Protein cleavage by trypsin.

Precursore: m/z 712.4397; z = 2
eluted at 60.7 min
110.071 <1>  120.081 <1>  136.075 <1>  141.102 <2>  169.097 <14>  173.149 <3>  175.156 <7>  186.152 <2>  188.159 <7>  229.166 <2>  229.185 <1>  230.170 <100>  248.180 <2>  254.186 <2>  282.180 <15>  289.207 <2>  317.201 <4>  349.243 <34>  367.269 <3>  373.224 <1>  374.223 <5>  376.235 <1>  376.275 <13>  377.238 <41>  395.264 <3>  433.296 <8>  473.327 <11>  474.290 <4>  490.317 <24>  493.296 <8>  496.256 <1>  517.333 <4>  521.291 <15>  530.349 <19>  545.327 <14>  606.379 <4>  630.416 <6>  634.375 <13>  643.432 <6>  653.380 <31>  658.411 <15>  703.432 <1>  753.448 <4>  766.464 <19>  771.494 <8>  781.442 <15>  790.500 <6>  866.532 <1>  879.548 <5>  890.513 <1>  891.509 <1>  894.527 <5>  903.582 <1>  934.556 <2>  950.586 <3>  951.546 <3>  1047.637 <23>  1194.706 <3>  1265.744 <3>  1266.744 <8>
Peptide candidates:
1) (tmt)-FPAIIYGGK(tmt), 0.99
Molecular formula: C64[13C]8H112N12[15N]2O15 | Calculated monoisotopic mass: 1422.8641 Da | Precursor mass error: +0.5 ppm | Explained intensity: 69% | Cleavages seen: 8 of 8 | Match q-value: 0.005 | Residues the ladder does not order: none
Assignments:
- Imm-F, 120.081
- Imm-Y, 136.075
- PA-28 internal, 141.102
- PA internal, 169.097
- cleaved tag, 230.170
- PAI internal, 282.180
- a1, 349.243
- y1, 376.275
- b1, 377.238
- PAII internal, 395.264
- y2, 433.296
- b2, 474.290
- y3, 490.317
- a3, 517.333
- b3, 545.327
- a4, 630.416
- y4, 653.380
- b4, 658.411
- parent-18^2, 703.432
- y5, 766.464
- b5, 771.494
- y6, 879.548
- b6, 934.556
- y7, 950.586
- y8, 1047.637